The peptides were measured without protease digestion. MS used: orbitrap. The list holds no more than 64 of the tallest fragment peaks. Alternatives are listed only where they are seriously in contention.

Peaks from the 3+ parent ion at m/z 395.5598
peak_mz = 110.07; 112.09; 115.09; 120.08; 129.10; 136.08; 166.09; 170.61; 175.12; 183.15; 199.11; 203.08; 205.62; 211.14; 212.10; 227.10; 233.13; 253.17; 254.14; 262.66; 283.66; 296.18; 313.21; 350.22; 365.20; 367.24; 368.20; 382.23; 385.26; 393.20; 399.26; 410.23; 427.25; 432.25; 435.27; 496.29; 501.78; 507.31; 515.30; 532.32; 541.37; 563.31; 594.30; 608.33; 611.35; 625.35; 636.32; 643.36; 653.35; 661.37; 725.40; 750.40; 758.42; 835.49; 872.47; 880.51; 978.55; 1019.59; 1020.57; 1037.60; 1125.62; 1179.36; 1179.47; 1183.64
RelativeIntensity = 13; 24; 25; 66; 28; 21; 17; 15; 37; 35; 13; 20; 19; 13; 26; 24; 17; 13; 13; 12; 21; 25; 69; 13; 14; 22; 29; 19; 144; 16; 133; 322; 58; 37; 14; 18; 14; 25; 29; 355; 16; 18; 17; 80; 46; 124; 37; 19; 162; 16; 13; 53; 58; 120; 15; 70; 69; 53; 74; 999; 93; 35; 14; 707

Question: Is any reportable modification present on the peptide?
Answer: None to report.

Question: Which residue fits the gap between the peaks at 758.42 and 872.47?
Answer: The residue mass of asparagine (N) is 114.04, which matches the gap of 114.05.

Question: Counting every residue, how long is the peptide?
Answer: Length: 9 residues.

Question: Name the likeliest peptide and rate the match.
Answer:
1) RRNPEPLRF (99%)

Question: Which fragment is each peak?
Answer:
- imm R-NH3, 112.09
- imm F, 120.08
- y1, 166.09
- b3-NH3++, 205.62
- b4-NH3++, 254.14
- b4++, 262.66
- b2-NH3, 296.18
- b2, 313.21
- int PLR, 367.24
- int RNP, 368.20
- a3, 399.26
- b3-NH3, 410.23
- b3, 427.25
- b7++, 432.25
- y3, 435.27
- int EPLR, 496.29
- b8-NH3++, 501.78
- y4-NH3, 515.30
- y4, 532.32
- a5, 625.35
- b5-NH3, 636.32
- y5-H2O, 643.36
- b5, 653.35
- y5, 661.37
- b6, 750.40
- y6, 758.42
- y7, 872.47
- b8, 1019.59

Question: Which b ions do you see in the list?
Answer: b2, b3, b4, b5, b6, b7 and b8.

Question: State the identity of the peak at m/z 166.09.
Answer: m/z 166.09 is assigned as y1, that is, the last residue (F), charge 1+.

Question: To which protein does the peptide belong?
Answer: NADH dehydrogenase [ubiquinone] 1 subunit C2 (NDUFC2, O95298), residues 4 to 12 (shared; other genes: 1).